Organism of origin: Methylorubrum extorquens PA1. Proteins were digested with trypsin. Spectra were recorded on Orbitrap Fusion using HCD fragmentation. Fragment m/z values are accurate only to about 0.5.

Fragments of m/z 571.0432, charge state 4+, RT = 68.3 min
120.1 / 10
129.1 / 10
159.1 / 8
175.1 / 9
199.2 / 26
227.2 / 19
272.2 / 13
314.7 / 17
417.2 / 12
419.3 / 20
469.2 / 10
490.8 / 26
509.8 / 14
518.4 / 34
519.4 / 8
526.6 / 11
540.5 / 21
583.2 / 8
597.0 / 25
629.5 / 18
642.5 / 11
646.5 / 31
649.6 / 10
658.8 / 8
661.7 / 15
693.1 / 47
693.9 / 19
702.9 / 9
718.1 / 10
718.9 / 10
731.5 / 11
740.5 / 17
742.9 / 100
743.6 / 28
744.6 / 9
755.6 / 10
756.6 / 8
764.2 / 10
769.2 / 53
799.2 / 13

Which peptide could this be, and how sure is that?
FRGGYHDFVLETGGVQVFPR (0.99)

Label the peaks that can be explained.
y1 (175.1) | y2 (272.2) | y3 (419.3) | y4 (518.4) | y5 (646.5) | b7^2 (417.2) | b8^2 (490.8) | b9^2 (540.5) | b10^2 (597.0) | b11^2 (661.7) | b13^2 (740.5) | b14^2 (769.2) | b13-H2O^2 (731.5) | F immonium (120.1) | y4 isotope (519.4)

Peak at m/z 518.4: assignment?
Identity of m/z 518.4: y4 - the last 4 residues (VFPR), charge 1+.

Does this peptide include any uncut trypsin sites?
1 in total, after R2.

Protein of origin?
non-specific serine/threonine protein kinase (TK0001_0273, A0A2N9AHP1), residues 224 to 243; the same sequence is also encoded elsewhere (other genes: 2).

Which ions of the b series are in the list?
b7, b8, b9, b10, b11, b13 and b14.